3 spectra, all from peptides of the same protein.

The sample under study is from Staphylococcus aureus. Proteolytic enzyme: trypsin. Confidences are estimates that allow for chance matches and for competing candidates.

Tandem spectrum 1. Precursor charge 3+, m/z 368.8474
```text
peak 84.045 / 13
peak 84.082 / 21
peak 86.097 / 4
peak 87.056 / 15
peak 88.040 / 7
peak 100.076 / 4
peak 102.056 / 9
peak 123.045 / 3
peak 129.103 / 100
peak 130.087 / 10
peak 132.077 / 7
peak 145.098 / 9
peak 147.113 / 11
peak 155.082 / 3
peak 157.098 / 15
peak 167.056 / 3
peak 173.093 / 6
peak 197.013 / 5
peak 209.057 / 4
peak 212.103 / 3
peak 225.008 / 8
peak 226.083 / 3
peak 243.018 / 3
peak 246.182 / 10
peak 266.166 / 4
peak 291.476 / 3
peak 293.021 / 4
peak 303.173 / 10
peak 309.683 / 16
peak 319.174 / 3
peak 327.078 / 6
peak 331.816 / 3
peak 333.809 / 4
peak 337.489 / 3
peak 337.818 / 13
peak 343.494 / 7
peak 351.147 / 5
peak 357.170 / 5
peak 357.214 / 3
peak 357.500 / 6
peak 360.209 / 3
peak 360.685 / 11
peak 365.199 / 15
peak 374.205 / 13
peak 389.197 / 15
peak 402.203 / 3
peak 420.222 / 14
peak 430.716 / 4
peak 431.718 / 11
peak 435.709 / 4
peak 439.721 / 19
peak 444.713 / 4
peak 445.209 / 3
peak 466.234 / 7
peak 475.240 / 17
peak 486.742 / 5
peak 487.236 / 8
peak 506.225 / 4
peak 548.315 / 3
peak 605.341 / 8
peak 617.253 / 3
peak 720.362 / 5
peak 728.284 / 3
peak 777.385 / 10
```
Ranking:
1. NQDESREVK | very high, 99%
Fragment annotation: {"84.045": "imm. E-18", "84.082": "imm. K-17", "87.056": "a1", "88.040": "imm. D", "102.056": "imm. E", "129.103": "y1-18", "130.087": "y1-17", "147.113": "y1", "226.083": "b2-17", "246.182": "y2", "266.166": "y4^2", "309.683": "y5^2", "357.214": "y3-18", "365.199": "y6-18^2", "374.205": "y6^2", "431.718": "y7^2", "486.742": "y8-18^2", "487.236": "y8-17^2"}

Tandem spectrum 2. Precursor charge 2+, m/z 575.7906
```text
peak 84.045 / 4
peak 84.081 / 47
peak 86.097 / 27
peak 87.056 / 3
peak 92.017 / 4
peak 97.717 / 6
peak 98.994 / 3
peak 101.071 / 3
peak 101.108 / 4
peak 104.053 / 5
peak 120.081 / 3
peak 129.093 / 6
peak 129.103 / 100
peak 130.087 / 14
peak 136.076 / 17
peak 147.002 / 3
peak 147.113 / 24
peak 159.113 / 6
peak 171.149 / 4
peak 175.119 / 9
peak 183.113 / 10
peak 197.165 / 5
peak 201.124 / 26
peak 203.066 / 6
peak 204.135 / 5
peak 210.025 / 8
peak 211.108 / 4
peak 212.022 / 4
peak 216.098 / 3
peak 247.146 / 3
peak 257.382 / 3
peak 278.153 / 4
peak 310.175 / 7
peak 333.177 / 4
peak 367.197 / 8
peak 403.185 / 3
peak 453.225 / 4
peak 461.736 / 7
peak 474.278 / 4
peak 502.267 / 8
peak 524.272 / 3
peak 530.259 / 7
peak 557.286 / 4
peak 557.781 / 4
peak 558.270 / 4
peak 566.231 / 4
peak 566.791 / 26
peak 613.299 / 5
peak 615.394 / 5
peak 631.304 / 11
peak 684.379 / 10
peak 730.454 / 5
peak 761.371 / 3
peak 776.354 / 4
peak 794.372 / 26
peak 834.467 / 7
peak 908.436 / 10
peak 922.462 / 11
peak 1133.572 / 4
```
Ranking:
1. EVKYTYGYK | very high, 99%
Fragment annotation: {"84.045": "imm. E-18", "84.081": "imm. K-17", "101.108": "imm. K", "129.103": "y1-18", "130.087": "y1-17", "136.076": "imm. Y", "147.113": "y1", "201.124": "a2", "211.108": "b2-18", "310.175": "y2", "367.197": "y3", "453.225": "y7-17^2", "461.736": "y7^2", "502.267": "b4-18", "530.259": "y4", "566.791": "precursor-18^2", "613.299": "y5-18", "631.304": "y5", "776.354": "y6-18", "794.372": "y6", "922.462": "y7"}

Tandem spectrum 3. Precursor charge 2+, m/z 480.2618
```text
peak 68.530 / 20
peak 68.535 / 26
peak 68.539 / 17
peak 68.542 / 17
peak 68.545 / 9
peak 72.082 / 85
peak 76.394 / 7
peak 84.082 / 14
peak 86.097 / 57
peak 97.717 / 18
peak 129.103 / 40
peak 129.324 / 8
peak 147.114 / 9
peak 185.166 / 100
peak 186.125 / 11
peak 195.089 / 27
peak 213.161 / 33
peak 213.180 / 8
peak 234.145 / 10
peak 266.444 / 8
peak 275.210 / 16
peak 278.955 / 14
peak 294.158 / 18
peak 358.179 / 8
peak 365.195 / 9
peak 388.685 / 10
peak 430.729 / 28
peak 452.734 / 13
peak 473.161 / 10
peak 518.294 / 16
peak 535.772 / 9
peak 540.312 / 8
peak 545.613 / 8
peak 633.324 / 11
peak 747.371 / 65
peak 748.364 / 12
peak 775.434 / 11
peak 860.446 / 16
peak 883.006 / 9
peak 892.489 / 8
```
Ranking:
1. VLNDNEKK | very high, 99%
Fragment annotation: {"72.082": "imm. V", "84.082": "imm. K-17", "86.097": "imm. L/I", "129.103": "y1-18", "147.114": "y1", "185.166": "a2", "213.161": "b2", "275.210": "y2", "430.729": "y7^2", "518.294": "y4", "633.324": "y5", "747.371": "y6", "860.446": "y7"}

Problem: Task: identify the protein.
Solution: Uncharacterized leukocidin-like protein 1 (SAV2004, Q99SN8).

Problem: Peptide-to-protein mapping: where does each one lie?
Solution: NQDESREVK (135-143), EVKYTYGYK (141-149), VLNDNEKK (331-338).

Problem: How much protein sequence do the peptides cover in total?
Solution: 23 of 338 residues, which is 7%.